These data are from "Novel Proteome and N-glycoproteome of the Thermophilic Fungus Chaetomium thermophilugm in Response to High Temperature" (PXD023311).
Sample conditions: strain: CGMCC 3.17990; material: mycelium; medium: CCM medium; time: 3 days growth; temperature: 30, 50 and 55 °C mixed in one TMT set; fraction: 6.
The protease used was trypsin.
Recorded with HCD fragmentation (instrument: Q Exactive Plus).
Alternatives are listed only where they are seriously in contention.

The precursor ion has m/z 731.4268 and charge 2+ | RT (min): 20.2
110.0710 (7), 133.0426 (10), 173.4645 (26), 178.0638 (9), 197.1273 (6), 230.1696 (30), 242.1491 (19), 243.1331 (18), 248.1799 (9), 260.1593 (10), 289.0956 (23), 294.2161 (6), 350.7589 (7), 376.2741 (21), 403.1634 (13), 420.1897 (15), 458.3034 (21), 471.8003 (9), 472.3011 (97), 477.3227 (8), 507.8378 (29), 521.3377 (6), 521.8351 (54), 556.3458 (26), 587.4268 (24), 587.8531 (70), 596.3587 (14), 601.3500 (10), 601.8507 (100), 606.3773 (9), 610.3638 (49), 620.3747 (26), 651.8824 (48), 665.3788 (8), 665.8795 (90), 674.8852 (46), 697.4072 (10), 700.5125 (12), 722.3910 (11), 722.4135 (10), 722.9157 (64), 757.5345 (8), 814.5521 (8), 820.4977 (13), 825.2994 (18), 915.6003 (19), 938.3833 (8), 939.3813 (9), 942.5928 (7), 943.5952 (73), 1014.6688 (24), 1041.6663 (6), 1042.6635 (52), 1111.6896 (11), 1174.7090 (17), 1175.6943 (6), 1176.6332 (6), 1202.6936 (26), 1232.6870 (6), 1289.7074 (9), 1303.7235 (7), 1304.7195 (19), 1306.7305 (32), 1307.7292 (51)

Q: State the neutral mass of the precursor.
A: 1460.839 Da, calculated as (m/z − 1.00728) × 2.

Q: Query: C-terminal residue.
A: Leucine or isoleucine, written L/I.

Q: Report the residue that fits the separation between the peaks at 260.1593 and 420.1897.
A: The spacing of 160.0304 matches cysteine (C) with carbamidomethylation, whose residue mass is 160.0306.

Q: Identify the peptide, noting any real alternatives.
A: (tmt)-K(tmt)LGGEVC(cam)QL (0.99)

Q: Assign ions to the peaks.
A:
b7^2 601.8507
b5^2 472.3011
b8^2 665.8795
b5 943.5952
prec-17^2 722.9157
b6^2 521.8351
b6 1042.6635
whole tag 230.1696
b7 1202.6936
a6 1014.6688
b1 587.4268
int(C(cam)Q) 289.0956
a5 915.6003
y2-18 242.1491
y2-17 243.1331
y3 420.1897
y3-17 403.1634
b2 700.5125
y2 260.1593
immonium C(cam) 133.0426
b3 757.5345
b4 814.5521

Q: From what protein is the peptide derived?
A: Phenol 2-monooxygenase-like protein (CTHT_0016100, G0S261, Chaetomium thermophilum), residues 643 to 651.

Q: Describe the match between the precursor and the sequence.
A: The computed m/z is 731.4286; the error is therefore -2.5 ppm.